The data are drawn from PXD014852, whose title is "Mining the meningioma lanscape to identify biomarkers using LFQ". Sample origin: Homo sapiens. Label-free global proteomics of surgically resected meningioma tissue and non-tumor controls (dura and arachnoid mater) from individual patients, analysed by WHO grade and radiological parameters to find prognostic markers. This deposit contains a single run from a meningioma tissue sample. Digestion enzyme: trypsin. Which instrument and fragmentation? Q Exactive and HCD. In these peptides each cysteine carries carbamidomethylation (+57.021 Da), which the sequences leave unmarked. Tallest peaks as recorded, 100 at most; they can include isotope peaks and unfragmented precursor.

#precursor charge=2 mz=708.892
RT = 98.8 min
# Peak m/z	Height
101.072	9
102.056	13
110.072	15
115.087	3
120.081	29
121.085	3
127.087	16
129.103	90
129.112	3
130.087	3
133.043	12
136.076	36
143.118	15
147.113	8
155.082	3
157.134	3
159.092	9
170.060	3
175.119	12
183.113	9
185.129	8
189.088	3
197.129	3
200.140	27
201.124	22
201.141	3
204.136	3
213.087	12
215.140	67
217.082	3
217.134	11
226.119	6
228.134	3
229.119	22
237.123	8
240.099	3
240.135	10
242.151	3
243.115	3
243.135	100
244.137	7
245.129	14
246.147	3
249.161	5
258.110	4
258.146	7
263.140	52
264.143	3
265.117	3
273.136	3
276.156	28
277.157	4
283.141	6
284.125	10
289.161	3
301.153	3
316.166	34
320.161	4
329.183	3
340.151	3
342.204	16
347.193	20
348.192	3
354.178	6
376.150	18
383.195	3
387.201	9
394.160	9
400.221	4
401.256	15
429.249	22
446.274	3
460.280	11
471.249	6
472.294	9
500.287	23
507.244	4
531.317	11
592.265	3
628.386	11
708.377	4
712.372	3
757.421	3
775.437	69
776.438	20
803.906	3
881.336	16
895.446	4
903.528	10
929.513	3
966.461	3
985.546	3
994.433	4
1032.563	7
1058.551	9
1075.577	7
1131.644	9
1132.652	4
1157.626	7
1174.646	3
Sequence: IEVEK(carb)PFAIAKE - 90%
Calculated monoisotopic mass: 1415.7660 Da; Explained intensity: 45%; Bonds covered: 8 of 11; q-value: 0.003; From protein: Peptidyl-prolyl cis-trans isomerase B (PPIB, P23284); Observed mass: 1415.769 Da
Peak annotations: y2 +KE at 276.156; y3 +A at 347.193; y4 +I at 460.280; y5 +A at 531.317; y7 +PF at 775.437; y9 +EK(carb) at 1075.577; y10 +V at 1174.646; b2 +IE at 243.135; b3 +V at 342.204; b4 +E at 471.249; y2-H2O at 258.146; y3-H2O at 329.183; y7-H2O at 757.421; y8-NH3 at 929.513; y9-NH3 at 1058.551; y10-NH3 at 1157.626; a2 at 215.140; int(PFA) at 316.166; int(VEK(carb)) at 400.221; int(PFAI) at 429.249; int(PFAIA) at 500.287; int(PFAIAK) at 628.386; imm E at 102.056; imm F at 120.081; imm F M+1 at 121.085; b2 M+1 at 244.137; y2 M+1 at 277.157; y7 M+1 at 776.438